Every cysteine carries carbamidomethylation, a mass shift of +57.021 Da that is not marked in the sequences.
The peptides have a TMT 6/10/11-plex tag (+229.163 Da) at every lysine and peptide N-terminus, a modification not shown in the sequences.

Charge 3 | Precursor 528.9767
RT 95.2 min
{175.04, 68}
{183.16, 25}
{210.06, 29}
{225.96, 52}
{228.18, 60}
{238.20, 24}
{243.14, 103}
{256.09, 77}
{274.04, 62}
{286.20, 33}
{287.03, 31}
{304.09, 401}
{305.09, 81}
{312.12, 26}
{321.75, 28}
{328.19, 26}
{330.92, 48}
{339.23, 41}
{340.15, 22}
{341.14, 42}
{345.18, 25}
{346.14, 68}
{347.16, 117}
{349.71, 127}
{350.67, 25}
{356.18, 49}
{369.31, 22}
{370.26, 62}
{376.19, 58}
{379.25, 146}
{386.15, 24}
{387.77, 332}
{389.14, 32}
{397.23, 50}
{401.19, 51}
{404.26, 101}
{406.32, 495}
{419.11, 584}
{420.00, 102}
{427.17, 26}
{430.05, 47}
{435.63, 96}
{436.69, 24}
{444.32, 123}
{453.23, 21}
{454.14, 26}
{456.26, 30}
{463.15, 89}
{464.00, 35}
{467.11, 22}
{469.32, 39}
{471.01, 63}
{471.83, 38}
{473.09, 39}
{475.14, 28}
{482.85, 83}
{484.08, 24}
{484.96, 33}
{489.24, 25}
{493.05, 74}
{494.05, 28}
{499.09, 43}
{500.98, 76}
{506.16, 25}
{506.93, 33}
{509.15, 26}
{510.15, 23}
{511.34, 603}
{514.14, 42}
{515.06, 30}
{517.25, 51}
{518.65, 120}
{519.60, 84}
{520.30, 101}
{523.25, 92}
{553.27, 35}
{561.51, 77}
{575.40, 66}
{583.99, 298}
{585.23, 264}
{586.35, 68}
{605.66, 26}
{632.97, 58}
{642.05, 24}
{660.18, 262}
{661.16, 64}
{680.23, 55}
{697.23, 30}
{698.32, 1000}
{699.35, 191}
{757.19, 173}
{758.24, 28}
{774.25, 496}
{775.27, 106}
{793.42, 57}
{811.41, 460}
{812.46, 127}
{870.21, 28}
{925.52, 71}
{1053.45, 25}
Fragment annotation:
y1: 175.04
y2: 304.09
b4^2: 349.71
y6^2: 387.77
b5^2: 406.32
y3: 419.11
y3 iso1: 420.00
y7-17^2 or y7-18^2: 435.63
y7^2: 444.32
b2: 456.26
b6^2: 463.15
y4-18: 514.14
b8^2: 583.99
y5: 660.18
y5 iso1: 661.16
b4: 698.32
b4 iso1: 699.35
y6-17: 757.19
y6-17 iso1: 758.24
y6: 774.25
y6 iso1: 775.27
b5: 811.41
b5 iso1: 812.46
b6: 925.52
b7: 1053.45
First choice: LLELLNQLDER
Estimated confidence: 99%
Elemental formula: C67[13C]4H122N17[15N]O22
Monoisotopic mass: 1583.9086 Da
Precursor mass error: -0.2 ppm
Backbone bonds with an ion: 8 of 10
Protein's organism: Homo sapiens
Measured neutral mass: 1583.908 Da
Peptide ends: one end was not made by the enzyme
Order taken from the database: L1-L2, E3-L4

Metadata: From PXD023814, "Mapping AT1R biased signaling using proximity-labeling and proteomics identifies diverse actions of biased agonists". organism=Homo sapiens. The sample: material: cells (streptavidin-enriched proximity-labeled proteins); genotype: doxycycline-inducible AT1R-APEX overexpression; extract: biotin-streptavidin enrichment; method: TMT multiplexed labeling, Orbitrap. Proteolysis: trypsin. Dissociation method: CID. Fragment masses are of low resolution, good to about 0.5 m/z.